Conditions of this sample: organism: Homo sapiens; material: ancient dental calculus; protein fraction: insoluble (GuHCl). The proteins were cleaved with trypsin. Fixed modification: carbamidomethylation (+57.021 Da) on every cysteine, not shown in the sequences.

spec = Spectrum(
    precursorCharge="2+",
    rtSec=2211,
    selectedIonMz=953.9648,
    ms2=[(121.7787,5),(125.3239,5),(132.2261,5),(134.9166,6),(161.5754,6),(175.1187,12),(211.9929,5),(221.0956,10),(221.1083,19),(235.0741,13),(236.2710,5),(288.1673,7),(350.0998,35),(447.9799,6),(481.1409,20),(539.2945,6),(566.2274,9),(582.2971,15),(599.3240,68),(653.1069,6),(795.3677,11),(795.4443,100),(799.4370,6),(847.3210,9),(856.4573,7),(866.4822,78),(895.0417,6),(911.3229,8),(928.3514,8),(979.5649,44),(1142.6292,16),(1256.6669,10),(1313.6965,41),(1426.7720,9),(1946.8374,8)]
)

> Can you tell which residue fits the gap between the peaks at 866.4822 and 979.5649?
Spacing 113.0827 -> leucine or isoleucine (L/I), residue mass 113.0841.

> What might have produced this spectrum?
M(ox)SDMLGNYIAPVPAQQR
Chance of being right: 99%

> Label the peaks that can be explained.
  175.1187 y1
  599.3240 y5
  795.4443 y7
  866.4822 y8
  979.5649 y9
  1142.6292 y10
  1256.6669 y11
  1313.6965 y12
  1426.7720 y13
  235.0741 b2
  350.0998 b3
  481.1409 b4
  928.3514 b8
  582.2971 y5-NH3
  911.3229 b8-NH3